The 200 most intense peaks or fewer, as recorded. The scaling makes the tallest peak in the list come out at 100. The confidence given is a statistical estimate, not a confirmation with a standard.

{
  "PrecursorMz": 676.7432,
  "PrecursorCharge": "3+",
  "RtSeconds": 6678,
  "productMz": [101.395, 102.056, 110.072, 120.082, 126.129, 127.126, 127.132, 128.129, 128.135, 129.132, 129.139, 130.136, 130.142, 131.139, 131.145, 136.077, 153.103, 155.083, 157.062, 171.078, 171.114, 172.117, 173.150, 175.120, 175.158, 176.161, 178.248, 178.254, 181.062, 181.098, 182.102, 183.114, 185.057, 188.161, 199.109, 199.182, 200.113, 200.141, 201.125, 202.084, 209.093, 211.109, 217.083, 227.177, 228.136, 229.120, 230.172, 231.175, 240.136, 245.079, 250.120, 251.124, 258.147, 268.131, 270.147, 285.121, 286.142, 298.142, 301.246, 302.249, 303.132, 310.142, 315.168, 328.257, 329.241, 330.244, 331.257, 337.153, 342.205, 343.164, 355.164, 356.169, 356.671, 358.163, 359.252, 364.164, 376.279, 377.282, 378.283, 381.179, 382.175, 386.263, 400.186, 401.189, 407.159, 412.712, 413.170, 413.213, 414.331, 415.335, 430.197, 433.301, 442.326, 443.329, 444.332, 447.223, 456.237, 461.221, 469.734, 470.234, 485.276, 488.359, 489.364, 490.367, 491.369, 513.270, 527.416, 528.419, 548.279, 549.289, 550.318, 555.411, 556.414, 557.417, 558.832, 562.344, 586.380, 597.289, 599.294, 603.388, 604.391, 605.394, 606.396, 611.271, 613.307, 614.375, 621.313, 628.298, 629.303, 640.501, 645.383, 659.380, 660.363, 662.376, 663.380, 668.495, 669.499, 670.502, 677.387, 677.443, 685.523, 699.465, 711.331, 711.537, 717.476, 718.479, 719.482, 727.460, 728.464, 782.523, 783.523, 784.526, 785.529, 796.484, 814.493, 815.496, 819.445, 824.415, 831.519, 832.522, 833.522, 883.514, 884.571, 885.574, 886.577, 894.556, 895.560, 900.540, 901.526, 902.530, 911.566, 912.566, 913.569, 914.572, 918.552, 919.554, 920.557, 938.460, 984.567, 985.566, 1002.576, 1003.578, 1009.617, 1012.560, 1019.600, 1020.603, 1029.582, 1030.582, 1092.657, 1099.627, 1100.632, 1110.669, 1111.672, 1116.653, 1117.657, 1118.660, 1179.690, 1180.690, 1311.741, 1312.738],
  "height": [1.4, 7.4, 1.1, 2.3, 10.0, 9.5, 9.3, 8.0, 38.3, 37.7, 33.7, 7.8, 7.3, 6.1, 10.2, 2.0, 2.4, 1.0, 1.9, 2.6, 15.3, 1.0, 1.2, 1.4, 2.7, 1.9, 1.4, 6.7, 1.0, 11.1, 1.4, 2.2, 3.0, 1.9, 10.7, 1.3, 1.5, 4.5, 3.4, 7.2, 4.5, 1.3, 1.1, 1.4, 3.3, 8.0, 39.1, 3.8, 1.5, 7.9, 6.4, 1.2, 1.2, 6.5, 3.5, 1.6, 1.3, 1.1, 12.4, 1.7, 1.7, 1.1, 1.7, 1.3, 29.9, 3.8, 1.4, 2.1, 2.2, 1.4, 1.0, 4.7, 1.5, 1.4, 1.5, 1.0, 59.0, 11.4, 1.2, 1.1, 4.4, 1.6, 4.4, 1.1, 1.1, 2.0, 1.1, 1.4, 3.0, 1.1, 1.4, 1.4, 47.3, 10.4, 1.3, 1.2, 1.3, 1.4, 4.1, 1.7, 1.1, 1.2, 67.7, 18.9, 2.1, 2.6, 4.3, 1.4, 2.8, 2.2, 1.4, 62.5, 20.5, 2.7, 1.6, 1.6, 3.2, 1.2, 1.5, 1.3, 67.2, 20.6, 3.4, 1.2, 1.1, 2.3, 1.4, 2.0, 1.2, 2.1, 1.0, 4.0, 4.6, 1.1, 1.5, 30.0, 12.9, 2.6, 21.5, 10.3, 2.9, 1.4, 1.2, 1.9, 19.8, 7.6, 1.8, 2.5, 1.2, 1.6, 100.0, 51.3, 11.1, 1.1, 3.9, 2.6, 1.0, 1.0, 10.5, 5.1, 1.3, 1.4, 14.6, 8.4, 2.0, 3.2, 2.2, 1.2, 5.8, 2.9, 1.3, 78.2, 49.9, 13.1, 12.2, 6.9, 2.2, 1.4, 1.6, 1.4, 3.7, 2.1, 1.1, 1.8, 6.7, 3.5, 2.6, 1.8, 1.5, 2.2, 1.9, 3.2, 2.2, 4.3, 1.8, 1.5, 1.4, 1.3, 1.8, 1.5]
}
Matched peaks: y1 376.279, y2 489.364, y3 604.391, y4 717.476, y5 831.519, y6 918.552, y7 1019.600, y8 1116.653, y8(2+) 558.832, b1 329.241, b2 442.326, b3 555.411, b4 668.495, b5 783.523, b6 912.566, b7 1009.617, b8 1110.669, b10 1311.741, y1-17 359.252, y3-18 586.380, y4-18 699.465, y5-17 814.493, y6-18 900.540, y6-17 901.526, y7-17 1002.576, y8-17 1099.627, y8-17(2+) 550.318, b6-18 894.556, b8-18 1092.657, b9-18 1179.690, a1 301.246, a2 414.331, a3 527.416, a4 640.501, a6 884.571, int(PT-28) 171.114, int(PT-18) 181.098, int(PT) 199.109, int(LL-28) 199.182, int(NL-28) 200.141, int(LD-28) 201.125, int(SN) 202.084, int(DE-28) 217.083, int(LL) 227.177, int(NL) 228.136, int(LD) 229.120, int(DE) 245.079, int(PTS-18) 268.131, int(TSN-18) 285.121, int(PTS) 286.142, int(TSN) 303.132, int(SNL) 315.168, int(LLD) 342.205, int(NLD) 343.164, int(LDE) 358.163, int(PTSN) 400.186, int(SNLD) 430.197, int(PTSNL) 513.270, int(PTSNLD) 628.298, imm(E) 102.056, whole tag 230.172, reporter ion 126.129, reporter ion 127.126, reporter ion 127.132, reporter ion 128.129, reporter ion 128.135, reporter ion 129.132, reporter ion 129.139, reporter ion 130.136, reporter ion 130.142, reporter ion 131.139, reporter ion 131.145, int(PT-28) 13C 172.117, int(PT-18) 13C 182.102, int(PT) 13C 200.113, whole tag 13C 231.175, a1 13C 302.249, b1 13C 330.244, y1 13C 377.282, y1 13C2 378.283, int(PTSN) 13C 401.189, a2 13C 415.335, b2 13C 443.329, b2 13C2 444.332, y2 13C 490.367, y2 13C2 491.369, a3 13C 528.419, b3 13C 556.414, b3 13C2 557.417, y3 13C 605.394, y3 13C2 606.396, int(PTSNLD) 13C 629.303, b4 13C 669.499, b4 13C2 670.502, y4 13C 718.479, y4 13C2 719.482, b5 13C 784.526, b5 13C2 785.529, y5-17 13C 815.496, y5 13C 832.522, y5 13C2 833.522, a6 13C 885.574, a6 13C2 886.577, b6-18 13C 895.560, y6-17 13C 902.530, b6 13C 913.569, b6 13C2 914.572, y6 13C 919.554, y6 13C2 920.557, y7-17 13C 1003.578, y7 13C 1020.603, y8-17 13C 1100.632, b8 13C 1111.672, y8 13C 1117.657, y8 13C2 1118.660, b9-18 13C 1180.690, b10 13C 1312.738
Proposed sequence: [TMT6plex]-VLLLDEPTSNLDLK[TMT6plex] [99%]
Modified residues: a TMT 6/10/11-plex tag on the N-terminus and a TMT 6/10/11-plex tag on K14
Chemical formula: C86[13C]8H160N18[15N]2O28
Calculated mass: 2027.1920 Da
Share of listed intensity explained: 87%
Protein: ABC transporter related (Dhaf_0345, B8G1N9)
Protein positions: 155-168
Organism: Desulfitobacterium hafniense
Order not fixed by the main ion series: none

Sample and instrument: Organism: Desulfitobacterium hafniense DCB-2. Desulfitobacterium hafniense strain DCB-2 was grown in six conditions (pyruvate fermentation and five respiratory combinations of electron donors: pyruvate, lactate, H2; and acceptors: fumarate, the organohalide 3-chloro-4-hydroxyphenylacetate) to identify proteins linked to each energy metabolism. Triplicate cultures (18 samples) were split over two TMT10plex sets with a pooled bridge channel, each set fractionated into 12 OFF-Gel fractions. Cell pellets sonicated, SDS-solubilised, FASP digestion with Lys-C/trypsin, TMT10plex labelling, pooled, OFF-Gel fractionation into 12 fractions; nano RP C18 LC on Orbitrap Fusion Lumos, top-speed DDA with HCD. Conditions of this sample: strain: DCB-2; material: cells; extract: OFF-Gel peptide fraction; fraction: 01. The protease here was trypsin. Instrument: Orbitrap Fusion Lumos (fragmentation by HCD).